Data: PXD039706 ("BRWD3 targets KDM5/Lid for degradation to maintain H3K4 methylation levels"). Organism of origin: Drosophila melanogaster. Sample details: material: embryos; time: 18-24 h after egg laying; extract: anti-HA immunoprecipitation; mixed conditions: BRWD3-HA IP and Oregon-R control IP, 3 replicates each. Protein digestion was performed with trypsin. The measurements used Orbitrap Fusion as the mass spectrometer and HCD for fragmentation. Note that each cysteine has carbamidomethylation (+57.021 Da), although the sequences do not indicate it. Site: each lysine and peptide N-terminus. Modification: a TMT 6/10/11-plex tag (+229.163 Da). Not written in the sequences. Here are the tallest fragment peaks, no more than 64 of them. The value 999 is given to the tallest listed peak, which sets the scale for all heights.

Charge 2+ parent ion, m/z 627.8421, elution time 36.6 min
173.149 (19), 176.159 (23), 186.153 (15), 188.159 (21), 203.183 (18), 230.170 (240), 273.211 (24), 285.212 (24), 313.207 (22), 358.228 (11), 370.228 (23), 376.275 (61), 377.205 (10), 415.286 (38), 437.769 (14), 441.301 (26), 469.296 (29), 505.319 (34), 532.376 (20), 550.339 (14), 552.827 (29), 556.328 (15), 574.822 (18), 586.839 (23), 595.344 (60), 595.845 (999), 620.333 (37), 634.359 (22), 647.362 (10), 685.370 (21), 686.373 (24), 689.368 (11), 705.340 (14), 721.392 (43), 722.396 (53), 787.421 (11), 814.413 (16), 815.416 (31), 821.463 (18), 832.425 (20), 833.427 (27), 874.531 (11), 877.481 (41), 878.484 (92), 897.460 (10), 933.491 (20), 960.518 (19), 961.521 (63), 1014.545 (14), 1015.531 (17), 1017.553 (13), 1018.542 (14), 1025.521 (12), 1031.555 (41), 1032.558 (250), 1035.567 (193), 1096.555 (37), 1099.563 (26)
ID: QTMDSSK (good)
Mods: only the fixed ones
Mass error: +0.4 ppm
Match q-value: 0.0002
Taxon: Drosophila melanogaster
Order not shown by the fragments: T2-D4
Fragment assignments:
173.149 19 unknown
176.159 23 unknown
186.153 15 unknown
188.159 21 unknown
203.183 18 unknown
230.170 240 whole tag
273.211 24 unknown
285.212 24 unknown
313.207 22 unknown
358.228 11 b1
370.228 23 unknown
376.275 61 y1
377.205 10 unknown
415.286 38 unknown
437.769 14 unknown
441.301 26 unknown
469.296 29 unknown
505.319 34 unknown
532.376 20 unknown
550.339 14 y3
552.827 29 unknown
556.328 15 unknown
574.822 18 unknown
586.839 23 unknown
595.344 60 unknown
595.845 999 unknown
620.333 37 unknown
634.359 22 unknown
647.362 10 unknown
685.370 21 unknown
686.373 24 unknown
689.368 11 unknown
705.340 14 b4
721.392 43 unknown
722.396 53 unknown
787.421 11 unknown
814.413 16 unknown
815.416 31 unknown
821.463 18 unknown
832.425 20 unknown
833.427 27 unknown
874.531 11 unknown
877.481 41 unknown
878.484 92 unknown
897.460 10 y6
933.491 20 unknown
960.518 19 unknown
961.521 63 unknown
1014.545 14 unknown
1015.531 17 unknown
1017.553 13 unknown
1018.542 14 unknown
1025.521 12 unknown
1031.555 41 unknown
1032.558 250 unknown
1035.567 193 unknown
1096.555 37 unknown
1099.563 26 unknown